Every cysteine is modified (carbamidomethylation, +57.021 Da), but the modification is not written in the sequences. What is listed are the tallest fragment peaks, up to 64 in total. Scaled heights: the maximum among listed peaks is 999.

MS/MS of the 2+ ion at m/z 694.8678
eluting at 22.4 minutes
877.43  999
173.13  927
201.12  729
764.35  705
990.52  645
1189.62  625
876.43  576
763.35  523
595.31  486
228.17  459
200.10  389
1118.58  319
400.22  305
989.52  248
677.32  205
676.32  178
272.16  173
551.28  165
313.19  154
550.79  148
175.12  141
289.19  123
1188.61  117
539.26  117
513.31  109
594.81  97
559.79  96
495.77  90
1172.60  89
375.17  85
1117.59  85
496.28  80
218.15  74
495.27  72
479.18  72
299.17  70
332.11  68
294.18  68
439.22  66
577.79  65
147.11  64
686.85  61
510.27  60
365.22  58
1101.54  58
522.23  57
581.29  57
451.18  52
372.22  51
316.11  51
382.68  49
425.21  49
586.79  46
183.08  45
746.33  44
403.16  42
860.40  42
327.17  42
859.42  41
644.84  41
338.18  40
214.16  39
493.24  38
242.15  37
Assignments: {"y1 +R": 175.12, "y2 +Y": 338.18, "y3 +S": 425.21, "y4 +N": 539.26, "y5 +H": 676.32, "y6 +S": 763.35, "y7 +I": 876.43, "y8 +I": 989.52, "y9 +Q": 1117.59, "y10 +A": 1188.61, "y10++": 594.81, "b2 +TV": 201.12, "b3 +A": 272.16, "b4 +Q": 400.22, "b5 +I": 513.31, "y4-NH3": 522.23, "y6-NH3": 746.33, "a2": 173.13, "a4": 372.22, "AQ internal": 200.10, "QI-CO internal": 214.16, "QI internal": 242.15, "VAQ internal": 299.17, "AQI internal": 313.19}
Best match: TVAQIISHNSYR - firm, 99%
Mods: none
Molecular formula: C60H97N19O19
Precursor error: +0.2 ppm
Organism: Equus caballus
Order taken from the database: T1-V2

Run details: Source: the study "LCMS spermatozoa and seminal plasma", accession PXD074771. Species: Equus caballus. Conditions of this sample: material: seminal plasma. The digest was prepared with trypsin. For these measurements the instrument was Q Exactive HF and fragmentation was done by HCD.